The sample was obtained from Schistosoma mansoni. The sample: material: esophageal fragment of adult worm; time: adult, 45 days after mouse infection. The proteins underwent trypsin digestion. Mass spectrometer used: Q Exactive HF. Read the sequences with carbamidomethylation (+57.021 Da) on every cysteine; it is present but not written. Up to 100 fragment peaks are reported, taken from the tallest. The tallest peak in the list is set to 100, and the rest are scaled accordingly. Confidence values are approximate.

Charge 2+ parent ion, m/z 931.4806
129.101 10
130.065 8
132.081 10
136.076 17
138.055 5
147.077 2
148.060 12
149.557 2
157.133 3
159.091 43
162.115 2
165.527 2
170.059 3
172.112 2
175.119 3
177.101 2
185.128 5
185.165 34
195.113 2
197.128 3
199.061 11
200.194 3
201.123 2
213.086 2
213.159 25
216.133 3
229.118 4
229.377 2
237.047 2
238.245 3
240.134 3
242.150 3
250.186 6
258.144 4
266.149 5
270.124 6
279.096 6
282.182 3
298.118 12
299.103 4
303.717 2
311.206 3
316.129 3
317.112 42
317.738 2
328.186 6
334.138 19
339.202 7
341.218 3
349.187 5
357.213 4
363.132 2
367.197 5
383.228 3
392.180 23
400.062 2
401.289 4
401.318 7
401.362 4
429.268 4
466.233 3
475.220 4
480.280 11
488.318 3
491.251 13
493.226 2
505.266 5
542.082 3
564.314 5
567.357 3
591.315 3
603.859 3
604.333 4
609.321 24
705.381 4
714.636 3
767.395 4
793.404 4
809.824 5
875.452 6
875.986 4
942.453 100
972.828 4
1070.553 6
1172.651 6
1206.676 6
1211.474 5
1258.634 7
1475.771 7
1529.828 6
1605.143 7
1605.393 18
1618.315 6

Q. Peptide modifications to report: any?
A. No, none.

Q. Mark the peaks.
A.
- 136.076: imm. Y
- 148.060: y1
- 159.091: imm. W
- 185.165: a2
- 213.159: b2
- 266.149: int PPA
- 316.129: y2-H2O
- 334.138: y2
- 367.197: int PPAT
- 383.228: int PATI
- 392.180: int LYD
- 480.280: int PPATI
- 491.251: b4
- 493.226: int YDLT
- 505.266: int LYDL
- 604.333: b5
- 609.321: int PPATIE
- 705.381: b6
- 942.453: y8
- 1070.553: y9
- 1258.634: y11

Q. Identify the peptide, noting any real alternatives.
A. VLYDLTSKPPATIEWE
Match probability: 99%

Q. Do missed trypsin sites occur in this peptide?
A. There are none.

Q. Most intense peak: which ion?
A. The ion y8 accounts for m/z 942.453: the last 8 residues (PPATIEWE), charge 1+.

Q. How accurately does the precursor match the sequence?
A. theoretical_mz=931.4827; error=-2.3 ppm.

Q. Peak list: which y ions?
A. y1, y2, y8, y9 and y11.